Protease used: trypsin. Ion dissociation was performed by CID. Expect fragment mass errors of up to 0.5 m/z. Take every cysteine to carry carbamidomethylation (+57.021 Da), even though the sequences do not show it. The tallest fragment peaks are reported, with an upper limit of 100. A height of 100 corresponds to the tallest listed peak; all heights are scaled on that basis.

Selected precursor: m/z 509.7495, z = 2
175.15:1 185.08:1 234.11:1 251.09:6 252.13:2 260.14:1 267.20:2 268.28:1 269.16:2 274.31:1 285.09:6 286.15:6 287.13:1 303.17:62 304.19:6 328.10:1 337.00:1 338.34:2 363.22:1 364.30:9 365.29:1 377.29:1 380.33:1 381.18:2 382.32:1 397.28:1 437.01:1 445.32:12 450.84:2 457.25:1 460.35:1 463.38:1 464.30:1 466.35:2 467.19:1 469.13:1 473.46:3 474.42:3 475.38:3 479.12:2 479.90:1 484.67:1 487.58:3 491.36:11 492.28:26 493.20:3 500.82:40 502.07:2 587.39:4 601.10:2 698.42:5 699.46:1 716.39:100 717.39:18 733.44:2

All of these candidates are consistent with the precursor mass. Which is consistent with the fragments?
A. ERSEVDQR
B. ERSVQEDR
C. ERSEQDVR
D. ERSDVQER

Candidate A. Series b and y, matched ions: 8 for A, 6 for B, 6 for C and 6 for D.

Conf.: 98%
Matched peaks: 285.09 is y2-H2O; 303.17 is y2; 445.32 is y7++; 500.82 is p-H2O++; 502.07 is b4; 698.42 is b6-H2O; 699.46 is b6-H2O iso1; 716.39 is b6; 717.39 is b6 iso1